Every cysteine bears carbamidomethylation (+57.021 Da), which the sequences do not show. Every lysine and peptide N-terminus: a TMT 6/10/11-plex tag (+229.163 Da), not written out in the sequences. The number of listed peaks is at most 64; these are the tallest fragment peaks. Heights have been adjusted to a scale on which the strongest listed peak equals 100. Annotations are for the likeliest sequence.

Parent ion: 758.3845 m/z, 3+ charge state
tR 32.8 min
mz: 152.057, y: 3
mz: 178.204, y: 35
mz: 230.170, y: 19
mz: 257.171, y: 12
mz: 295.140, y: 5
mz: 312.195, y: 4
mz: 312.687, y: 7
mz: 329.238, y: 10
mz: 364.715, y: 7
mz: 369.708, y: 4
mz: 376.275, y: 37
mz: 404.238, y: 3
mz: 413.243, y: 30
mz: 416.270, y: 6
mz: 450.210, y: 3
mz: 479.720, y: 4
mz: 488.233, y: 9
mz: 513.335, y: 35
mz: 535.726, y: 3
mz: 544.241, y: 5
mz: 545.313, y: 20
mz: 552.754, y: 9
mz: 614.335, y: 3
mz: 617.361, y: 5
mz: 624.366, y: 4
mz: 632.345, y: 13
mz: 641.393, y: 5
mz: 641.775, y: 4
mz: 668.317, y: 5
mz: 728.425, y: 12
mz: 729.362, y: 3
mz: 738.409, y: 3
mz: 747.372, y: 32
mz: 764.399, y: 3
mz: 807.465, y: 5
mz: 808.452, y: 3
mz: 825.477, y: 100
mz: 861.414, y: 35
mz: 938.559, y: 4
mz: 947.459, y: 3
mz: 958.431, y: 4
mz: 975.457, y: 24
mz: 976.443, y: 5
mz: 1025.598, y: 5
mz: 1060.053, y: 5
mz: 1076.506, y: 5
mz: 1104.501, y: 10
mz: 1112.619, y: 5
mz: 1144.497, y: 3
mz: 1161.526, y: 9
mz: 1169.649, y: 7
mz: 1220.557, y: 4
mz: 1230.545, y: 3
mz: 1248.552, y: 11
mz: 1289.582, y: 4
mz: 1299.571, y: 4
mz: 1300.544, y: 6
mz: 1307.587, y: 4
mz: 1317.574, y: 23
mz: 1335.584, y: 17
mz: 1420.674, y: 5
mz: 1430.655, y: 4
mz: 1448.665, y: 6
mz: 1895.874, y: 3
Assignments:
825.477 → y5+
376.275 → y1+
513.335 → y2+
861.414 → b6+
747.372 → b5+
413.243 → y5++
975.457 → b7+
1317.574 → b11-H2O+
545.313 → b3+
230.170 → intact tag
1335.584 → b11+
632.345 → b4+
728.425 → y4+
257.171 → y2++
1248.552 → b10+
329.238 → b1+
1104.501 → b8+
1161.526 → b9+
1169.649 → y9+
312.687 → y3-NH3++
364.715 → y4++
416.270 → b2+
1448.665 → b12+
807.465 → y5-H2O+
1025.598 → y7+
1112.619 → y8+
1420.674 → a12+
641.393 → y3+
1076.506 → a8+
1307.587 → a11+
624.366 → y3-NH3+
938.559 → y6+
1430.655 → b12-H2O+
958.431 → b7-NH3+
1220.557 → a10+
614.335 → b4-H2O+
404.238 → y5-H2O++
808.452 → y5-NH3+
450.210 → int(PSQH)
729.362 → b5-H2O+
1144.497 → b9-NH3+
947.459 → a7+
1230.545 → b10-H2O+
Rank 1: VSESDNNEGSSLPSQHK [very high]
Calculated monoisotopic mass: 2272.1337 Da; Mass error: -0.9 ppm; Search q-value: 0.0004; Species: Mus musculus; Observed mass: 2272.132 Da; Stretches of unproven order: none

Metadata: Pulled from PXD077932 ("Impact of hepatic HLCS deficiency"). The sample derives from Mus musculus. Enzyme used for proteolysis: trypsin. Spectra were acquired by HCD fragmentation; the instrument was Orbitrap Fusion Lumos.